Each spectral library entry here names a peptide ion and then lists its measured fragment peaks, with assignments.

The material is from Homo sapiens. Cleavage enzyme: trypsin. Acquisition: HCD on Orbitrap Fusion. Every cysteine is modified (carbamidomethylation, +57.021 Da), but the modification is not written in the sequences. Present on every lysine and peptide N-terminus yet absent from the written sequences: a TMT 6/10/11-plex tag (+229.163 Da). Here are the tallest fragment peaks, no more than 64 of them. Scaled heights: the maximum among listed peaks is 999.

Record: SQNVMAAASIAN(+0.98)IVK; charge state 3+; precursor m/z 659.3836
475.344,999 y2 | 376.276,950 y1
430.728,824 | 774.493,766 y5
703.456,592 y4 | 1071.547,581 b9-18
789.414,440 b5 | 860.450,437 b6
173.459,432 | 466.248,367
395.210,362 | 230.170,332 cleaved tag
588.429,318 y3 | 329.690,265
931.489,251 b7 | 120.081,219
1089.559,215 b9 | 473.328,201
1002.526,200 b8 | 559.305,197 b3
110.071,189 | 248.181,176
654.367,140 | 539.342,133
104.053,125 Imm-M | 974.612,120 y7
715.430,117 | 770.388,109
657.304,105 | 501.767,103
212.103,102 | 633.829,91
201.124,89 internal SI | 887.574,87 y6
136.076,87 | 648.860,87
648.357,86 | 545.283,86
536.277,85 | 722.370,85
175.119,84 | 883.473,83
173.128,75 internal SI-28 | 1388.700,73 b12
935.471,69 | 764.310,66
491.303,64 | 949.054,62
807.424,60 | 591.336,60
1045.646,60 y8 | 174.055,57
630.377,57 | 882.964,55
970.562,55 | 300.155,55 internal IAN(+0.98)
985.522,54 | 283.140,52
910.482,52 | 387.187,52 internal SIAN(+0.98)
489.360,51 | 962.045,51
603.642,51 | 701.421,51
Match confidence: 99%

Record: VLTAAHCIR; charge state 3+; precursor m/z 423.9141
458.281,999 | 110.071,988 Imm-H
448.234,767 y3 | 543.370,548 b3
614.408,528 b4 | 585.293,520 y4
539.257,510 | 329.238,478 b1
293.150,423 y4^2 | 442.323,413 b2
230.170,390 cleaved tag | 175.119,324 y1
685.445,305 b5 | 525.360,281 b3-18
656.331,270 y5 | 652.342,270
487.205,235 | 376.275,194
376.194,194 | 136.076,191
727.367,158 y6 | 248.181,156
301.243,140 a1 | 596.398,140 b4-18
173.455,135 | 246.127,129 internal CI-28
288.203,128 y2 | 156.077,126
473.328,123 | 235.119,117
343.254,113 | 751.409,108
472.743,107 | 298.096,102 internal HC
253.093,97 | 225.098,96
386.296,85 | 586.411,83 a4
158.092,81 y1-17 | 568.266,75 y4-17
828.417,74 y7 | 230.108,74
209.103,74 internal AH | 431.207,73 y3-17
244.106,71 | 328.668,71 y5^2
559.353,70 | 499.345,69
463.308,62 | 315.259,62
272.135,60 | 461.287,59
263.183,58 | 390.152,57
941.502,56 y8 | 457.277,56
657.450,52 a5 | 372.142,52
173.464,51 | 692.392,51
274.122,50 internal CI | 515.377,49 a3
505.316,47 | 359.167,47
Match confidence: 99%